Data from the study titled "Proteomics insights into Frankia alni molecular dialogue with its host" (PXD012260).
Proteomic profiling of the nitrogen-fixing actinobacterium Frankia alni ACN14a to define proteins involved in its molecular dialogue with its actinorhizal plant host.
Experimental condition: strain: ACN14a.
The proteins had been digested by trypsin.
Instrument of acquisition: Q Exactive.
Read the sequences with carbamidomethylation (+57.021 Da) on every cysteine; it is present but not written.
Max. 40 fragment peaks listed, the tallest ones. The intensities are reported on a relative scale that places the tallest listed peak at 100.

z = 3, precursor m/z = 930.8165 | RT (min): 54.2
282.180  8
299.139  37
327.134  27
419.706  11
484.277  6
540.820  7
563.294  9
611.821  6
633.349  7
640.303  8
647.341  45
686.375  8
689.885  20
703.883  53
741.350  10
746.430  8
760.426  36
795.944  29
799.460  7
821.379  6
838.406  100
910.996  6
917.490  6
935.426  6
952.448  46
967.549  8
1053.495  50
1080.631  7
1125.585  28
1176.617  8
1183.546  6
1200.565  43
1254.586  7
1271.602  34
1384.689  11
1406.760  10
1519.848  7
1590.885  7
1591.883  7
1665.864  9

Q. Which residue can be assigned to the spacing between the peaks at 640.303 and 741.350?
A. The distance between the peaks is 101.047, which fits the residue mass of threonine (T), 101.048.

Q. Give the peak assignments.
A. y5 (640.303) | y6 +T (741.350) | y7 +P (838.406) | y7^2 (419.706) | y8 +N (952.448) | y9 +T (1053.495) | y10 +F (1200.565) | y11 +A (1271.602) | y12 +L (1384.689) | y15 +PAL (1665.864) | b2 +YY (327.134) | b8 (917.490) | b10 +HA (1125.585) | b10^2 (563.294) | b11^2 +P (611.821) | b12^2 +A (647.341) | b13 +L (1406.760) | b13^2 (703.883) | b14 +L (1519.848) | b14^2 (760.426) | b15 +A (1590.885) | b15^2 (795.944) | y7-NH3 (821.379) | y8-NH3 (935.426) | y10-NH3 (1183.546) | y11-NH3 (1254.586) | b17-H2O^2 (910.996) | a2 (299.139) | internal PAL (282.180) | b15 iso1 (1591.883)

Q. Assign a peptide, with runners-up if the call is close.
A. YYIGGLLHHAPALLAFTNPTTNSYR
Confidence: 0.99